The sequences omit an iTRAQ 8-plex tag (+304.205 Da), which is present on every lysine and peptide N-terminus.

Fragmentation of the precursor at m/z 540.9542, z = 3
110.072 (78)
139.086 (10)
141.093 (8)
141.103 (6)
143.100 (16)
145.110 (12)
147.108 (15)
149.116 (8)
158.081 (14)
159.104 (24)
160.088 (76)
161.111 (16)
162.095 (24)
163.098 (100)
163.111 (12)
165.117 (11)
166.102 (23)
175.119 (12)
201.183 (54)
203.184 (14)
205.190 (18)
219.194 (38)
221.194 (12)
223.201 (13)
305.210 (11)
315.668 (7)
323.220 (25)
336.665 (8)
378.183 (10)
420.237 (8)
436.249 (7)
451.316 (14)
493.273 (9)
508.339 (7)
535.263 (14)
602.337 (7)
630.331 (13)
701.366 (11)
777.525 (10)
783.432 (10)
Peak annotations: y1 451.316, y2 508.339, y5 783.432, b1 436.249, b2 493.273, b3 630.331, b3^2 315.668, b4 701.366, a3 602.337, H immonium 110.072, tag ion 305.210
Candidates:
1. MGHAHSGMGK 99%
Modified residues: only the fixed ones
Bond coverage: 7 of 9
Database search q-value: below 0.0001
Protein match: Synapsin-1 (A0A3Q1FM25)
Neutral mass: 1619.841 Da
Residues the ladder does not order: S6-M8

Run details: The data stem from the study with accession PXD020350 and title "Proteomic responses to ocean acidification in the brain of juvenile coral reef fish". Derived from Acanthochromis polyacanthus. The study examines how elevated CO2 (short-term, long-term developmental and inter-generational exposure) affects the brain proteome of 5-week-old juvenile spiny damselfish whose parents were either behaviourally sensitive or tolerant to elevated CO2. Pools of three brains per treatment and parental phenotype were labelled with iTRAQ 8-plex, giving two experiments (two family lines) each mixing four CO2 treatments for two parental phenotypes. Recorded for this sample: material: whole brain; time: juvenile, 5 weeks old; extract: protein, tryptic peptides, SCX fractionated; mixed channels: control and elevated CO2 (short-term, long-term, inter-generational) for sensitive and tolerant parental phenotypes. The proteins had been digested by trypsin. MS/MS acquired on Q Exactive HF.